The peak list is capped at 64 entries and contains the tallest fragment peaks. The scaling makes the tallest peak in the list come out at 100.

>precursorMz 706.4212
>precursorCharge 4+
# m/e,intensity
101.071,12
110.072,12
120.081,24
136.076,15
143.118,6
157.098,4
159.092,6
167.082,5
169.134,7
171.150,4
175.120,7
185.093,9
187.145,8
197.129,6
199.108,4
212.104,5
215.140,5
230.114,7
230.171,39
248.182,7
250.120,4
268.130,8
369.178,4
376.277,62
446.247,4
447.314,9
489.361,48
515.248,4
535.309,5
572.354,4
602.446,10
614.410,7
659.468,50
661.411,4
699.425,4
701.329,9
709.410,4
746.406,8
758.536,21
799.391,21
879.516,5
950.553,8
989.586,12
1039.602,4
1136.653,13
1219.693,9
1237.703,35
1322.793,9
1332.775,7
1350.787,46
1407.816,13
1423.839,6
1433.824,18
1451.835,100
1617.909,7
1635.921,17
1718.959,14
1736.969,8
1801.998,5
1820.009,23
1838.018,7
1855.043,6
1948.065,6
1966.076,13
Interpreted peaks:
- y1 +K[+229.1629], 376.28
- y2 +L, 489.36
- y3 +I, 602.45
- y4 +G, 659.47
- y5 +V, 758.54
- b2 +[+229.1629]-SE, 446.25
- b4 +WK[+229.1629], 989.59
- b5 +F, 1136.65
- b6 +T, 1237.70
- b7 +I, 1350.79
- b8 +T, 1451.84
- b10 +PS, 1635.92
- b11 +T, 1736.97
- b12 +T, 1838.02
- b13 +Q, 1966.08
- b6-H2O, 1219.69
- b7-H2O, 1332.78
- b8-H2O, 1433.82
- b10-H2O, 1617.91
- b11-H2O, 1718.96
- b12-H2O, 1820.01
- b13-H2O, 1948.07
- a7, 1322.79
- a8, 1423.84
- VG internal, 157.10
- PS-H2O internal, 167.08
- PS internal, 185.09
- TI-CO internal, 187.15
- TI-H2O internal, 197.13
- TP internal, 199.11
- TQ-H2O internal, 212.10
- TI internal, 215.14
- TQ internal, 230.11
- PSTTQ internal, 515.25
- immonium Q, 101.07
- immonium F, 120.08
- immonium W, 159.09
- whole tag, 230.17
Suggested sequence: [+229.1629]-SEWK[+229.1629]FTITPSTTQVVGILK[+229.1629], probability 99%
PTMs: a TMT 6/10/11-plex tag on the N-terminus, a TMT 6/10/11-plex tag on K4 and a TMT 6/10/11-plex tag on K19
Theoretical neutral mass: 2821.6562 Da
Intensity explained: 78%
Bonds covered: 15 of 18
Protein: F-actin-capping protein subunit alpha-2 (CAPZA2, P47755)
Protein positions: 175-193
Taxon: Homo sapiens
Residues the ladder does not order: S1-E2, W3-K4, P9-S10

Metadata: Species of origin: Homo sapiens. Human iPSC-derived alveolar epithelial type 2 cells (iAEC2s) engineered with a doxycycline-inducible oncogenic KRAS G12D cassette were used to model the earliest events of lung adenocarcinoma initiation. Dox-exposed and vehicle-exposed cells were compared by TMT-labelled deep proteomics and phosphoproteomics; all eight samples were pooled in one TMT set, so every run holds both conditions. The sample: strain: iPSC line with NKX2-1 GFP and SFTPC tdTomato reporters; material: iPSC-derived alveolar epithelial type 2 cells; genotype: doxycycline-inducible KRAS G12D in AAVS1; extract: whole proteome; tmt mix: doxycycline vs vehicle. Protein cleavage by trypsin. Run on Q Exactive HF-X. These are deconvoluted peaks, so an ion of higher charge, the precursor included, can appear at its 1+ m/z.